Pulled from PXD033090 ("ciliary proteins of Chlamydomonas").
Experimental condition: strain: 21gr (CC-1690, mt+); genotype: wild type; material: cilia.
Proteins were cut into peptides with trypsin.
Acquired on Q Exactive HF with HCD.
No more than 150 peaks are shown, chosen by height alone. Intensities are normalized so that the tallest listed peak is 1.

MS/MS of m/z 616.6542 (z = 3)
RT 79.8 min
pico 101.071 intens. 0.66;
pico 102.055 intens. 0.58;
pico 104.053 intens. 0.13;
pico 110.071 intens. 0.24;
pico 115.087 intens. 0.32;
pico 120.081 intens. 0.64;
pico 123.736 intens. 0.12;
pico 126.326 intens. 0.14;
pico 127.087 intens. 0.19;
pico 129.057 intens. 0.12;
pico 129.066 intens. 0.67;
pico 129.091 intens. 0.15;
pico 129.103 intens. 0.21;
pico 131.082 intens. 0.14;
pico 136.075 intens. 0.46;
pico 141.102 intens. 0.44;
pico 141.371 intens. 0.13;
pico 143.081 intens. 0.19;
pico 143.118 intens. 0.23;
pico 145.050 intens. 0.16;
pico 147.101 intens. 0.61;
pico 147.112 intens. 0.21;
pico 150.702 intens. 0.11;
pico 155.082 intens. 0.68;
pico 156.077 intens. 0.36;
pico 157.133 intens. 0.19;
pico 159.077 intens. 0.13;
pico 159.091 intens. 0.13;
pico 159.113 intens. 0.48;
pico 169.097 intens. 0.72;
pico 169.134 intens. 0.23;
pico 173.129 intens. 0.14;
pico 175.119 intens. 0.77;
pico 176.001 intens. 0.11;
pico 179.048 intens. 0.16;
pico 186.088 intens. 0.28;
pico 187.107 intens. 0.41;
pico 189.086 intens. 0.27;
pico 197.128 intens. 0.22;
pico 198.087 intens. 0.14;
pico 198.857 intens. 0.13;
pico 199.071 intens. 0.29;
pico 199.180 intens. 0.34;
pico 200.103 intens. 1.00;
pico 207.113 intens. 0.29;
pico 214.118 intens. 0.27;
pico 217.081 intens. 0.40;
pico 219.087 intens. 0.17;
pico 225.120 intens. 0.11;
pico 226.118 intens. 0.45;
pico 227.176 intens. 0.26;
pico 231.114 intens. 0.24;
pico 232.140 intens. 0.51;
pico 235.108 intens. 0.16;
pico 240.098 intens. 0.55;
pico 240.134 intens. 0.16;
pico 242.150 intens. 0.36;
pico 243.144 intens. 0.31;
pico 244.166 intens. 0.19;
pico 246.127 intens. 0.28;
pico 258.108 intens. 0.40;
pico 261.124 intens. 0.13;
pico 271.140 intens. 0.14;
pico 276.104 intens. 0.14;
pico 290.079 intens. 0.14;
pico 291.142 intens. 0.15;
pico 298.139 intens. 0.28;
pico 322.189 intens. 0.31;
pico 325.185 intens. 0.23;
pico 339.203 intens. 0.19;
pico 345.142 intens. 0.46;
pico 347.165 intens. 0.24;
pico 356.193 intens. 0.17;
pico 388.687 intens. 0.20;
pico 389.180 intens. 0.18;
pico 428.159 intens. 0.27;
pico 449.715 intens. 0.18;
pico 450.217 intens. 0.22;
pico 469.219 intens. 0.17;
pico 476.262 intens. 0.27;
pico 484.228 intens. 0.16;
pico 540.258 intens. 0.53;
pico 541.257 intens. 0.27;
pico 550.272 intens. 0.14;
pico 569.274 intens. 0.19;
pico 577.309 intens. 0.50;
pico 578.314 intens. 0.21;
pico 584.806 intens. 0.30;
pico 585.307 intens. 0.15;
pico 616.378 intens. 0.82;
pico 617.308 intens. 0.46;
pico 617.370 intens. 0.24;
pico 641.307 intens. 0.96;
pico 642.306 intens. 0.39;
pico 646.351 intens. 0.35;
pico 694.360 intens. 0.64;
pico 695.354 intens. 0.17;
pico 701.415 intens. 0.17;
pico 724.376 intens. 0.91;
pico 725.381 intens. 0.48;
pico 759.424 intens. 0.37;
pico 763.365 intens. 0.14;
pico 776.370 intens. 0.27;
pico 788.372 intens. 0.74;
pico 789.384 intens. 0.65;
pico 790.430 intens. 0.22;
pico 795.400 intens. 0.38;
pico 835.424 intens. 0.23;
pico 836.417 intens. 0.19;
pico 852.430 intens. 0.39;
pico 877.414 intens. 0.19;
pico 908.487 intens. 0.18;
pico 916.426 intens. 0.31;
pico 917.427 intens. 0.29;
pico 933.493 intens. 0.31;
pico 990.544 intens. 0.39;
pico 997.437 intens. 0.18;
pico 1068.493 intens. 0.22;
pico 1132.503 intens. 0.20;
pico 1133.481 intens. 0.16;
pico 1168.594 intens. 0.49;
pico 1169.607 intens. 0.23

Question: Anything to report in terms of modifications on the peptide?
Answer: Nope.

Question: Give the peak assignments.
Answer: [(175.119, "y1"), (232.140, "y2"), (347.165, "y3"), (484.228, "y4"), (694.360, "y6"), (795.400, "y7"), (908.487, "y8"), (1168.594, "y10"), (584.806, "y10++"), (129.066, "b2"), (200.103, "b3"), (271.140, "b4"), (101.071, "a2"), (243.144, "a4"), (214.118, "internal-AAA"), (226.118, "internal-PAG"), (240.134, "internal-AAP"), (110.071, "imm. H"), (136.075, "imm. Y"), (585.307, "y10++ isotope"), (1169.607, "y10 isotope")]

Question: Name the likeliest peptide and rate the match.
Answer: GAAAPAGPSPYLTPLHDGR 99%

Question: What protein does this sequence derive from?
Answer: VIT domain-containing protein (CHLRE_06g297800v5, A0A2K3DQQ3), residues 128 to 146.

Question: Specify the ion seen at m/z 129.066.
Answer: The m/z 129.066 peak is b2, meaning the first 2 residues (GA), charge 1+.

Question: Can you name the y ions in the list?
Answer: y1, y2, y3, y4, y6, y7, y8 and y10.

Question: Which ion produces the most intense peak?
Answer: m/z 200.103 is identified as b3, representing the first 3 residues (GAA), charge 1+.